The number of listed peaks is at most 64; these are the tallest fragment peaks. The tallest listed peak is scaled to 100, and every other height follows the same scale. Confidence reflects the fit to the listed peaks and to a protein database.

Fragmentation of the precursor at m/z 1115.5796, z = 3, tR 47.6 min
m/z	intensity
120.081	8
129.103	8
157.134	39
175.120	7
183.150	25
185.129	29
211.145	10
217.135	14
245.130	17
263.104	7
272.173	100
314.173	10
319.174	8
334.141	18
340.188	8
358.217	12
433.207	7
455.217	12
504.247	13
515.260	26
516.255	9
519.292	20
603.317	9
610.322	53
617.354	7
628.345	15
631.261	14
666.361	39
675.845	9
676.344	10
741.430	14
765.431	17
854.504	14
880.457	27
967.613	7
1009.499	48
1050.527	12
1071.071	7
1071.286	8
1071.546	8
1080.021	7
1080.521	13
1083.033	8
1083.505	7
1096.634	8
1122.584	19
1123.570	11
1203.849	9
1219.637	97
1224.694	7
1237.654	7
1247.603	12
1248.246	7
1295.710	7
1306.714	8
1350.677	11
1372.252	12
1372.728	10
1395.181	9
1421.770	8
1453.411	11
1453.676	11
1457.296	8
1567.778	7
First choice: FDAVAVMTATDVDKTSPAASAAQELLLLGADPR
Probability correct: 90%
Molecular formula: C145H238N38O50S; Monoisotopic mass: 3343.6970 Da; Share of listed intensity explained: 26%; Protein's organism: Nitratidesulfovibrio vulgaris; Measured neutral mass: 3343.717 Da; Stretches of unproven order: F1-D2, M7-A22, E24-L25, G29-D31
Annotation: y1+ +R 175.120, y2+ +P 272.173, y5+ +GAD 515.260, y6+ +L 628.345, y7+ +L 741.430, y8+ +L 854.504, y10+ +EL 1096.634, y11+ +Q 1224.694, b2+ +FD 263.104, b3+ +A 334.141, b4+ +V 433.207, b5+ +A 504.247, b6+ +V 603.317, b27-NH3++ 1350.677, imm(F) 120.081

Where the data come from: The study covers Nitratidesulfovibrio vulgaris str. Hildenborough and Methanococcus maripaludis S2. Sample details: material: whole cells; medium: CCMA medium, anaerobic, 37 °C; time: stationary phase. Protease used: trypsin. Mass spectrometer Orbitrap Exploris 480, fragmentation HCD.